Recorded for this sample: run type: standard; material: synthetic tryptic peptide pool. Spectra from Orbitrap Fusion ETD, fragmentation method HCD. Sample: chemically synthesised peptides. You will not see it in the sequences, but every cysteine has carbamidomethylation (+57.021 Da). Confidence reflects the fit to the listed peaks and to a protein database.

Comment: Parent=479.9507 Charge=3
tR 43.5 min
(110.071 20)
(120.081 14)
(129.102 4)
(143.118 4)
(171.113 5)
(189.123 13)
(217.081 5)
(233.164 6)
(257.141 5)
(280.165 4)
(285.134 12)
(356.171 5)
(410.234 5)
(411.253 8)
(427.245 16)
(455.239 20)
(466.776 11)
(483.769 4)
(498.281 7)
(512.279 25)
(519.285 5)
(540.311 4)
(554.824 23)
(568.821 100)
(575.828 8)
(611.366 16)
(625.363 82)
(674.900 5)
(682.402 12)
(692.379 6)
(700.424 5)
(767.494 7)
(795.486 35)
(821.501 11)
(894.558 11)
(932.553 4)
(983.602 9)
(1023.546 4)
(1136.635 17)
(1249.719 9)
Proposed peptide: VAFHPARPFLLVA (prob. 0.99)
Modified residues: none
Theoretical neutral mass: 1436.8292 Da
Share of listed intensity explained: 67%
Cleavages seen: 6 of 12
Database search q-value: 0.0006
Order taken from the database: V1-A2, F3-H4, P5-F9
Explained peaks:
ion	m/z
H immonium	110.071
F immonium	120.081
a2	143.118
b2	171.113
y2	189.123
int. FH-CO	257.141
int. FH	285.134
int. AFH	356.171
a4	427.245
b4	455.239
b9++	512.279
b10++	568.821
b11++	625.363
b12++	674.900
int. PARPFL	682.402
y9	983.602
b9	1023.546
b10	1136.635
b11	1249.719